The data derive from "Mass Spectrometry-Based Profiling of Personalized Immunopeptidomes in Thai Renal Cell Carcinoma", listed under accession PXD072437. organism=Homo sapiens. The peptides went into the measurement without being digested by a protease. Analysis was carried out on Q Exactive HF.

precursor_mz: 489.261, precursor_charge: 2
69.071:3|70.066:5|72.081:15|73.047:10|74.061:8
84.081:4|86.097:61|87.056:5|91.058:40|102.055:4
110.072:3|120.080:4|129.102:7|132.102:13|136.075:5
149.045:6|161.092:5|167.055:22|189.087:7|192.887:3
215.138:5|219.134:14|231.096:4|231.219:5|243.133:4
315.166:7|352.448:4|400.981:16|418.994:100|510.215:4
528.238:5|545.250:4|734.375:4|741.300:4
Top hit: TESNLITSL
Estimated confidence: 0.75
Could also be: TINVTETSL (prob. 0.20)
Different peptides fit this precursor.
Peak annotations for the leading candidate:
74.061: a1
86.097: imm L/I
87.056: imm N
102.055: imm E
132.102: y1
219.134: y2
231.096: b2
315.166: int. SNL
528.238: b5-NH3
545.250: b5